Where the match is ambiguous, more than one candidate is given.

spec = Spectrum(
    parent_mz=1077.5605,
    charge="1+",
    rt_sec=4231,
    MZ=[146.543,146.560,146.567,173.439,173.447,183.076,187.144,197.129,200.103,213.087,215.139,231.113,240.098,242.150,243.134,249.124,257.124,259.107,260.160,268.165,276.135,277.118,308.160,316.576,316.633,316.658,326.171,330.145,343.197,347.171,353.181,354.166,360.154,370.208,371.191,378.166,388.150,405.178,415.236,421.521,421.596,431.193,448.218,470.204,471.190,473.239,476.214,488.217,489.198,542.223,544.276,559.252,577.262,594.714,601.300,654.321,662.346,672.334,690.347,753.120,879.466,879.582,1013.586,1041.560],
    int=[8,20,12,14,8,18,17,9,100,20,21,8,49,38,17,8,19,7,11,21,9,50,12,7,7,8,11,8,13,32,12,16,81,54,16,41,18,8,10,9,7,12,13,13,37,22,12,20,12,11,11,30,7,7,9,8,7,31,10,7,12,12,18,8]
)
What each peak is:
mz,ion
260.160,y2 +QL
200.103,b2 +AQ
347.171,b3 +F
476.214,b4 +E
577.262,b5 +T
690.347,b6 +L
242.150,y2-18
370.208,y3-18
559.252,b5-18
672.334,b6-18
448.218,a4
662.346,a6
Top candidate: AQFETLQQL
How sure: confident, 99%
PTMs: none; Molecular formula: C48H76N12O16; Share of listed intensity explained: 29%; Bond coverage: 6 of 8; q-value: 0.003; From protein: Tyrosine-protein kinase Fyn (FYN, P06241); Location: 219-227; Taxon: Homo sapiens; Residues whose order the peaks leave open: A1-Q2, Q8-L9

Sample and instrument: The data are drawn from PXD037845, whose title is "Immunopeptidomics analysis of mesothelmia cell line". The material is from Homo sapiens. These peptides were analyzed without prior protease digestion. Data were collected on Orbitrap Fusion.